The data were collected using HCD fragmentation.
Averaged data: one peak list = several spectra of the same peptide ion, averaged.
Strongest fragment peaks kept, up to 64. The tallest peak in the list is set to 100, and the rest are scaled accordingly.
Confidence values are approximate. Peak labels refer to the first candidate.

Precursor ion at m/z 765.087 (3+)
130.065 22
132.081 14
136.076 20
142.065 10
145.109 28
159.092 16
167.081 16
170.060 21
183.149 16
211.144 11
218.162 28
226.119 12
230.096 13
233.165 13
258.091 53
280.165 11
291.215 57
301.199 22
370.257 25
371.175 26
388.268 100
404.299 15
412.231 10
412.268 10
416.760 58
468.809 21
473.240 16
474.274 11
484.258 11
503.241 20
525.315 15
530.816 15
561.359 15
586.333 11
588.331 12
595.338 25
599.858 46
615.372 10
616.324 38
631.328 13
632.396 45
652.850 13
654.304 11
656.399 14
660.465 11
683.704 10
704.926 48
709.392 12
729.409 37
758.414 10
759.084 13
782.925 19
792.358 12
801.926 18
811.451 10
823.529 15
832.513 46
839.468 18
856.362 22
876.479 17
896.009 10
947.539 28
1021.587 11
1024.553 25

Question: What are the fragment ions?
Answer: {"561.36": "y3", "632.40": "y4", "832.51": "y6", "416.76": "y6++", "947.54": "y7", "474.27": "y7++", "530.82": "y8++", "595.34": "y9++", "652.85": "y10++", "709.39": "y11++", "782.93": "y12++", "839.47": "y13++", "896.01": "y14++", "1024.55": "y16++", "503.24": "b3", "616.32": "b4", "729.41": "b5", "876.48": "b6", "615.37": "y4-NH3", "586.33": "y9-H2O++", "218.16": "a1", "588.33": "a4", "759.08": "p-H2O+++", "371.18": "int PC[Carbamidomethyl]I", "484.26": "int PC[Carbamidomethyl]II", "631.33": "int PC[Carbamidomethyl]IIF", "145.11": "intact tag"}

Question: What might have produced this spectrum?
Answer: [iTRAQ4plex]-TPC[Carbamidomethyl]IIFIDEIDSIANK[iTRAQ4plex]R
Confidence in the match: secure, 99%
Lower-ranked matches: none

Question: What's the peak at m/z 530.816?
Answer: The ion y8++ accounts for m/z 530.816: the last 8 residues (IDSIANKR), charge 2+.

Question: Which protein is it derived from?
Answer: Putative cell division cycle ATPase (PF07_0047, P46468), residues 620 to 636.

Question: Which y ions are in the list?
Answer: y3, y4, y6, y7, y8, y9, y10, y11, y12, y13, y14 and y16.

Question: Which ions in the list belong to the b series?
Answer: b3, b4, b5 and b6.